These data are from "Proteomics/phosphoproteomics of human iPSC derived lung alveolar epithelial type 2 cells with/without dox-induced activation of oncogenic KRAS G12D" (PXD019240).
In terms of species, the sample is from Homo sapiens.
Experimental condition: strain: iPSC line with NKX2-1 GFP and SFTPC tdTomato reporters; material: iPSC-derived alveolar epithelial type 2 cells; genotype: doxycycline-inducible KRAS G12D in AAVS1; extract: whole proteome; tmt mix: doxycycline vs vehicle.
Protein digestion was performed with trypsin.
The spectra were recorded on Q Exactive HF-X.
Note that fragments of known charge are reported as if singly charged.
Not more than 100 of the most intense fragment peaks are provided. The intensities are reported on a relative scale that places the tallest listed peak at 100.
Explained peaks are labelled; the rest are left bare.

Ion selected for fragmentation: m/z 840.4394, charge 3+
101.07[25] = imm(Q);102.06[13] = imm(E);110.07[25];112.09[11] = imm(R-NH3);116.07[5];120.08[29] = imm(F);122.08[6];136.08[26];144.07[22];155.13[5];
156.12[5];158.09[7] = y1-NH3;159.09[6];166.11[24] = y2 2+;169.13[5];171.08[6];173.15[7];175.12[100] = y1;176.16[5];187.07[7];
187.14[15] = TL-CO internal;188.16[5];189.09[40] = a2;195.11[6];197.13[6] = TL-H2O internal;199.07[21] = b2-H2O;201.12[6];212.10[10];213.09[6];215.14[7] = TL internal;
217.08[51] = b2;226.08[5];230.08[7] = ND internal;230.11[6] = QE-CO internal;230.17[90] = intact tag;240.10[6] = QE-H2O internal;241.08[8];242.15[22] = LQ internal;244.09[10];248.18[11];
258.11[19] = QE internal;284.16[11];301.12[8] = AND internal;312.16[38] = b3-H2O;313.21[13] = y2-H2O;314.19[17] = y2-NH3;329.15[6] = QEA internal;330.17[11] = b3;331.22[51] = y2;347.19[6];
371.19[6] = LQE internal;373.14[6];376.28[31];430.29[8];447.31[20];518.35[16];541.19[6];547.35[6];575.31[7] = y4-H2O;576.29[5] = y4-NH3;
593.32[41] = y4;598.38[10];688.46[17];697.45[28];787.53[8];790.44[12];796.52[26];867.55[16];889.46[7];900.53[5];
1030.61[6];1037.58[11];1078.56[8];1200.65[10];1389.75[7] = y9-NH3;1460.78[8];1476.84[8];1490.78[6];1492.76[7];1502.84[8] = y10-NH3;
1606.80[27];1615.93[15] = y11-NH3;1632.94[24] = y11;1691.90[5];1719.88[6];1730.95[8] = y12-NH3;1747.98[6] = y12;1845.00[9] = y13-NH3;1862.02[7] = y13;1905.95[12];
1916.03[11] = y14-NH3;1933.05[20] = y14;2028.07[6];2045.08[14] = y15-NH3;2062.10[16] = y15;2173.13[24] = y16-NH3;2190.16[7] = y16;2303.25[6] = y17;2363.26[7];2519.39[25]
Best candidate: DTLQEANDILNNLK[TMT6plex]DFDRR - almost certain
Elemental formula: C104[13C]4H176N31[15N]O37; Calculated mass: 2518.2979 Da; Precursor error: -0.6 ppm; Matched intensity: 60%; Bond coverage: 10 of 18; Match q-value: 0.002; From protein: Laminin subunit gamma-1 (LAMC1, P11047); Taxon: Homo sapiens; Precursor neutral mass: 2518.296 Da